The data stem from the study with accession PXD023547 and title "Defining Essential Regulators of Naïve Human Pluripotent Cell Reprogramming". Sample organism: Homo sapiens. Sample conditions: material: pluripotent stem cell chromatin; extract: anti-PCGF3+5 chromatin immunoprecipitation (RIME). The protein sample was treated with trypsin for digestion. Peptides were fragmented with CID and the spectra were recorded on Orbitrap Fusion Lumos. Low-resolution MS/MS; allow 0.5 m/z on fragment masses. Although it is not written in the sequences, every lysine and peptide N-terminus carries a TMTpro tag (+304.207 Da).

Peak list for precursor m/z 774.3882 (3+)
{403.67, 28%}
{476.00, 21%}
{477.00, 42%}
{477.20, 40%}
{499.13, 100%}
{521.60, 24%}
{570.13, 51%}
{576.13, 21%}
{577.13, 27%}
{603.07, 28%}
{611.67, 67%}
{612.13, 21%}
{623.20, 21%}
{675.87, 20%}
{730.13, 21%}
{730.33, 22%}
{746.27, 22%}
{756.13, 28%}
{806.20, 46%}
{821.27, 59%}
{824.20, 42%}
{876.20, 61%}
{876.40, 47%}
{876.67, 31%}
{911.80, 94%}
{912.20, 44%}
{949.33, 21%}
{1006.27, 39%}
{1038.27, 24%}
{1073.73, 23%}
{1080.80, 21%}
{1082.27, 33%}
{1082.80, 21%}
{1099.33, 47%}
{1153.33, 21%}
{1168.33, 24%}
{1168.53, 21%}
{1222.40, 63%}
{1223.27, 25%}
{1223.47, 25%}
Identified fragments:
  476.00 b2+
  499.13 y5+
  521.60 b8++
  570.13 y6+
  577.13 y13++
  611.67 y14++
  623.20 b3+
  675.87 y16++
  746.27 y8-H2O+
  806.20 b6-H2O+
  821.27 y9+
  824.20 b6+
  876.20 b17++
  911.80 b18++
  949.33 y11+
  1006.27 y12+
  1038.27 b21++
  1073.73 b22++
  1099.33 b9+
  1153.33 y13+
  1168.33 b10+
  1222.40 y14+
  1223.27 y14+ isotope
Leading candidate: GNFGGSFAGS(-h2o)FGGAGGHAPGVAR (0.80); alternatively GNFGGS(-h2o)FAGSFGGAGGHAPGVAR (0.05)
Source protein: Heterogeneous nuclear ribonucleoprotein M (HNRNPM, P52272); Residues: 628-650